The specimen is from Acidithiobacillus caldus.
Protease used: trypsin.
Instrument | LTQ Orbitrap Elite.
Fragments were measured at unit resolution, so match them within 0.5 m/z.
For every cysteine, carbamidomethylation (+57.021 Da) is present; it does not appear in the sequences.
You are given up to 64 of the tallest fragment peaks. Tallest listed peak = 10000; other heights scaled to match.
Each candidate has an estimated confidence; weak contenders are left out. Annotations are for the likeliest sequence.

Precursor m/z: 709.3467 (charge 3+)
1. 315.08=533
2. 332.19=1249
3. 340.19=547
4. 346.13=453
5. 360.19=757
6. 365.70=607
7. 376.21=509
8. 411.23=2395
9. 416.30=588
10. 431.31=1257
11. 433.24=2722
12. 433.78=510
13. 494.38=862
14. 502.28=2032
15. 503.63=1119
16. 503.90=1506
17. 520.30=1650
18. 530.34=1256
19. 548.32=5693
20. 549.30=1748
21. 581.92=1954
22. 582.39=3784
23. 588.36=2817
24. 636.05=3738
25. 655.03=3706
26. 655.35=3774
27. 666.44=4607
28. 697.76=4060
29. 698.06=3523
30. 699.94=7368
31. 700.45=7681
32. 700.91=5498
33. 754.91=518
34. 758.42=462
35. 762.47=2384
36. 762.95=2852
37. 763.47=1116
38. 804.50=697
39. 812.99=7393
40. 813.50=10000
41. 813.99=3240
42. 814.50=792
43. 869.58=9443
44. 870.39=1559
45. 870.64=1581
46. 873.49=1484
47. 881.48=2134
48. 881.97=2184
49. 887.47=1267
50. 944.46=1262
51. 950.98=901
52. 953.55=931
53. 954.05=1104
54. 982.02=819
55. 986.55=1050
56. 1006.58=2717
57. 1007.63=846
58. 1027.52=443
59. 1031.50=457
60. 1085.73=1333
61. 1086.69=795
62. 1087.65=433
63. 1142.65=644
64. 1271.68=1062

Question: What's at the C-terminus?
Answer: Residue: arginine (R).

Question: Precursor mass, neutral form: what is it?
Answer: A neutral mass of 2125.018 Da follows from (m/z − 1.00728) × 3.

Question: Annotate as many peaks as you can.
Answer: 376.21 is y6 2+, 433.24 is y7 2+, 502.28 is b5, 548.32 is y9 2+, 588.36 is y15 3+, 636.05 is y17 3+, 655.35 is y18 3+, 697.76 is y12 2+, 812.99 is y14 2+, 881.48 is y15 2+, 944.46 is y17-H2O 2+, 953.55 is y17 2+, 982.02 is y18 2+, 1031.50 is b10

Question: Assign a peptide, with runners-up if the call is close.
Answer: YGSGHTESIVTENFTTARR (99%)

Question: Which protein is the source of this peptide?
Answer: Gamma-glutamyl phosphate reductase (proA, A0A1E7YMQ7), residues 339 to 357; number of other genes with the same peptide: 1.